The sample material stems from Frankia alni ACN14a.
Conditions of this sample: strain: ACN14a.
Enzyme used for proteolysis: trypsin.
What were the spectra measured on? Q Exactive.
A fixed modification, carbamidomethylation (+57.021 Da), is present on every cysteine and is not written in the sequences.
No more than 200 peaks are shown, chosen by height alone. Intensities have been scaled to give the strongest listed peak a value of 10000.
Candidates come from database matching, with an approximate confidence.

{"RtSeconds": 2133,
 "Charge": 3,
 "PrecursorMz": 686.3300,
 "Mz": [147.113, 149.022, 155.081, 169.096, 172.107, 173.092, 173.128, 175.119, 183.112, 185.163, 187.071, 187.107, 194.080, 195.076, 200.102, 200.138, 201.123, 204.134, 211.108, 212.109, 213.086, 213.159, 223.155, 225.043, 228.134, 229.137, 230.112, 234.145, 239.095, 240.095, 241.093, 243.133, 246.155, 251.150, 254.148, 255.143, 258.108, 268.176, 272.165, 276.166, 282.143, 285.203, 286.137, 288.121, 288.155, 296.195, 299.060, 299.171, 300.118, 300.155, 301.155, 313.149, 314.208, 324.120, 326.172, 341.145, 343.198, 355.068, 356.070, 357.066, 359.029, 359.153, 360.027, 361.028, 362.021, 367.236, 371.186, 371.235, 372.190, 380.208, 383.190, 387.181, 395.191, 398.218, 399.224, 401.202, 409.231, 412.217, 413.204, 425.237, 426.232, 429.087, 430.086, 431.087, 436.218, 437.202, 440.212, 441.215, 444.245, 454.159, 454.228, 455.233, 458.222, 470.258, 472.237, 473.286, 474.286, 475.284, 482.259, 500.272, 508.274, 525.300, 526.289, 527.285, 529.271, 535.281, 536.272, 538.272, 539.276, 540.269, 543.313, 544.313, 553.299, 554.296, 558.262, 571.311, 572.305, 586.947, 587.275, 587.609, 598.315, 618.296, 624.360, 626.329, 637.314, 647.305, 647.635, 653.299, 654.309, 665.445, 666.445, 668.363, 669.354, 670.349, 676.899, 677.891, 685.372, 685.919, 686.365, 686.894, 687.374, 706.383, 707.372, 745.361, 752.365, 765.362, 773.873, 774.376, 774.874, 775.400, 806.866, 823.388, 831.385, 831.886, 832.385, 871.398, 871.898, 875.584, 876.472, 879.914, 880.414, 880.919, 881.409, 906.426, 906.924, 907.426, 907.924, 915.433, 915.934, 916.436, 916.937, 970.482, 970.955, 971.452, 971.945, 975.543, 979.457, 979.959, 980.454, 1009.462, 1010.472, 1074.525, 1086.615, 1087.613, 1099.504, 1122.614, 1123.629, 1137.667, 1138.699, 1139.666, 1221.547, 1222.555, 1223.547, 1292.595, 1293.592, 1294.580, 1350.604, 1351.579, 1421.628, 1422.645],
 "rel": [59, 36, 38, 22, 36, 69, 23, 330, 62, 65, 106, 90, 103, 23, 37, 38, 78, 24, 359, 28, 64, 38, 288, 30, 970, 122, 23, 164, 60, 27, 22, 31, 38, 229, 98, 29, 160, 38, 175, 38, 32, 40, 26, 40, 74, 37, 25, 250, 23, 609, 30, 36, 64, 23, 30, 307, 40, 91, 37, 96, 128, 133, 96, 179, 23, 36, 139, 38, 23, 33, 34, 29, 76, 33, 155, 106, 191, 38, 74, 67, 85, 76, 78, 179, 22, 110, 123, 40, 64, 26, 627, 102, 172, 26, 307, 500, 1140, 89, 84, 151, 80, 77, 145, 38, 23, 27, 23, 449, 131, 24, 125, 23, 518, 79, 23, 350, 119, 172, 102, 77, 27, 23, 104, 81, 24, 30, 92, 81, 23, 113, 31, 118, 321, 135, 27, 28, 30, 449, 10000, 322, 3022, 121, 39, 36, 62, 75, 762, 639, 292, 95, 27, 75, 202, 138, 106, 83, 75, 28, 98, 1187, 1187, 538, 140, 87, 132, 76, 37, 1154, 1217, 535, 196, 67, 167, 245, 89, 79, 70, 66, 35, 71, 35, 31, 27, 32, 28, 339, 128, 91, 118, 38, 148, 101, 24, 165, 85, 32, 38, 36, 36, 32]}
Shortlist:
  VQAPDGSFREFAVDEHPR [almost certain, 99%]
PTMs: none
Elemental formula: C90H133N27O29
Calculated mass: 2055.9763 Da
Mass error: -3.9 ppm
Bond coverage: 13 of 17
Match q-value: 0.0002
Source protein: Probable acetyl-CoA acetyltransferase (FRAAL3973, Q0RIQ2)
Taxon: Frankia alni
Precursor neutral mass: 2055.968 Da
Ion assignments: y1 (175.119); y3 (409.231); y4 (538.272); y5 (653.299); y6 (752.365); y8 (970.482); y9 (1099.504); y12++ (745.361); y13++ (773.873); y14++ (831.385); y15++ (879.914); y15+++ (586.947); y16++ (915.433); y17++ (979.457); b2 (228.134); b3 (299.171); y2-NH3 (255.143); y13-NH3++ (765.362); y15-NH3++ (871.398); y16-H2O++ (906.426); y16-NH3++ (906.924); y17-NH3++ (970.955); b2-NH3 (211.108); b3-NH3 (282.143); a2 (200.138); internal AVD (286.137); internal APDG (341.145); b2-NH3 isotope (212.109); b2 isotope (229.137); y4 isotope (539.276); y13++ isotope (774.376); y13++ 2nd isotope (774.874); y14++ isotope (831.886); y14++ 2nd isotope (832.385); y15-NH3++ isotope (871.898); y15++ isotope (880.414); y15++ 2nd isotope (880.919); y16-NH3++ isotope (907.426); y16-NH3++ 2nd isotope (907.924); y16++ isotope (915.934); y16++ 2nd isotope (916.436); y16++ 3rd isotope (916.937); y17-NH3++ isotope (971.452); y17-NH3++ 2nd isotope (971.945); y17++ isotope (979.959); y17++ 2nd isotope (980.454)